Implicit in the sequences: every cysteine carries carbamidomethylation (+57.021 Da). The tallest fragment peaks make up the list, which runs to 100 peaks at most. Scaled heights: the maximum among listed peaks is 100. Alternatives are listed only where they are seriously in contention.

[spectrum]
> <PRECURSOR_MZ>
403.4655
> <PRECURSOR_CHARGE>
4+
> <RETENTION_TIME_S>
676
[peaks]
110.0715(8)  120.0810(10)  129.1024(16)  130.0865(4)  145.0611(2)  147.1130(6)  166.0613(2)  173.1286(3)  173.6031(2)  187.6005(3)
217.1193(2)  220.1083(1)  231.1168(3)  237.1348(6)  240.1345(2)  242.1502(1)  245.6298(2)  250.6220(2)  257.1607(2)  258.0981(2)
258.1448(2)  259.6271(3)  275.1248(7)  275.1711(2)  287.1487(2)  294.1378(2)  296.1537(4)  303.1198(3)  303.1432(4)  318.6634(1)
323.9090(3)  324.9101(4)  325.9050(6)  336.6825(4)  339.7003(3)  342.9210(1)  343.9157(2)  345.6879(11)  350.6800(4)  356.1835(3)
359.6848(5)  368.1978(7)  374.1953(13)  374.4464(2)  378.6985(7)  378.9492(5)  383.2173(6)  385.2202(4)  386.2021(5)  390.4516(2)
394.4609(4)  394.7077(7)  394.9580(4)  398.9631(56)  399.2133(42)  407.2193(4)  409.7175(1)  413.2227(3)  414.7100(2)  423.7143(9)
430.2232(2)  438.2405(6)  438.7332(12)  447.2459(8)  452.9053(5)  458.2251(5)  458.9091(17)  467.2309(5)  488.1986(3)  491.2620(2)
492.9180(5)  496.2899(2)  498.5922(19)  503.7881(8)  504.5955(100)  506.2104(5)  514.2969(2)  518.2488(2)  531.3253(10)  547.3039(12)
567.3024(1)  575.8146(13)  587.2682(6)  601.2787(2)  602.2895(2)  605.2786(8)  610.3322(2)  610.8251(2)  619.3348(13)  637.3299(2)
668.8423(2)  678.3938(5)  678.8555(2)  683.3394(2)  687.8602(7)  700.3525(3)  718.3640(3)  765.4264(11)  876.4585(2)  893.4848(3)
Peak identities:
147.11 → y1 +K
275.17 → y2 +Q
531.33 → y4 +KQ
678.39 → y5 +F
339.70 → y5++
765.43 → y6 +S
383.22 → y6++
893.48 → y7 +Q
447.25 → y7++
503.79 → y8++ +I
547.30 → y9++ +S
575.81 → y10++ +G
619.33 → y11++ +S
413.22 → y11+++
687.86 → y12++ +H
458.91 → y12+++
504.60 → y13+++ +H
378.70 → y13++++
237.13 → b2 +VH
374.20 → b3 +H
187.60 → b3++
231.12 → b4++ +S
518.25 → b5 +G
259.63 → b5++
605.28 → b6 +S
303.14 → b6++
718.36 → b7 +I
359.68 → b7++
423.71 → b8++ +Q
467.23 → b9++ +S
668.84 → b12++ +FKQ
129.10 → y1-H2O
130.09 → y1-NH3
257.16 → y2-H2O
258.14 → y2-NH3
385.22 → y3-H2O
386.20 → y3-NH3
514.30 → y4-NH3
876.46 → y7-NH3
438.24 → y7-H2O++
438.73 → y7-NH3++
567.30 → y10-NH3++
678.86 → y12-H2O++
356.18 → b3-H2O
250.62 → b5-H2O++
587.27 → b6-H2O
294.14 → b6-H2O++
700.35 → b7-H2O
350.68 → b7-H2O++
414.71 → b8-H2O++
458.23 → b9-H2O++
398.96 → p-H2O++++
399.21 → p-NH3++++
145.06 → int(SG)
242.15 → int(IQ)
275.12 → int(HH)
491.26 → int(QSFK)
110.07 → H immonium
120.08 → F immonium
378.95 → y13++++ iso1
Putative peptide: VHHSGSIQSFKQQK 0.99
PTMs: none
Chemical formula: C70H111N23O21
Intensity explained: 79%

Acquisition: Recorded for this sample: run type: standard. Precursor fragmentation: HCD. Source: synthetic peptides.